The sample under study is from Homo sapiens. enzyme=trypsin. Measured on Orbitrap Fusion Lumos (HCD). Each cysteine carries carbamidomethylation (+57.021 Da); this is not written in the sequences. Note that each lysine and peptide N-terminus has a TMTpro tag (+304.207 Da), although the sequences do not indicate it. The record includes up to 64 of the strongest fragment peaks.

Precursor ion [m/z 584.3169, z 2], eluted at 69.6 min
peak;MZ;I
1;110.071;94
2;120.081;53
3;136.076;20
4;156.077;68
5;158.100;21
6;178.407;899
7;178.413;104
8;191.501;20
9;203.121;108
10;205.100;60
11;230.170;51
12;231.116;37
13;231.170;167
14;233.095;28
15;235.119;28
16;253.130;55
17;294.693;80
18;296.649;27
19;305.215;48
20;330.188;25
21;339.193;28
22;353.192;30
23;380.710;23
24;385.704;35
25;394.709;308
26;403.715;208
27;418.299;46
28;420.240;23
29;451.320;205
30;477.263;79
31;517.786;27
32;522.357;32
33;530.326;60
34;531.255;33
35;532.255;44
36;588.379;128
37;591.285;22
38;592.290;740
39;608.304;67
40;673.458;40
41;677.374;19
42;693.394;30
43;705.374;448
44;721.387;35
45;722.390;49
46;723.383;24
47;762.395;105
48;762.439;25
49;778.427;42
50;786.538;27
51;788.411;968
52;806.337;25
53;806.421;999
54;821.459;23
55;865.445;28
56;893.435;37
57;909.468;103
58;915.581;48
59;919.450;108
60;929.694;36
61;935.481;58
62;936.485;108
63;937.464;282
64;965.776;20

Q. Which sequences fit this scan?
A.
* GDDITMVL: 95%

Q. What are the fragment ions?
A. b5 (806.421), b5-H2O (788.411), b3 (592.290), b4 (705.374), b6 (937.464), y2 (231.170), internal-MV-CO (203.121), b6-H2O (919.450), a6 (909.468), b2 (477.263), internal-TM-CO (205.100), intact tag (305.215), a5 (778.427), internal-MV (231.116), internal-TM (233.095), a4 (677.374)

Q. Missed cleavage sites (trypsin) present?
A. No missed sites.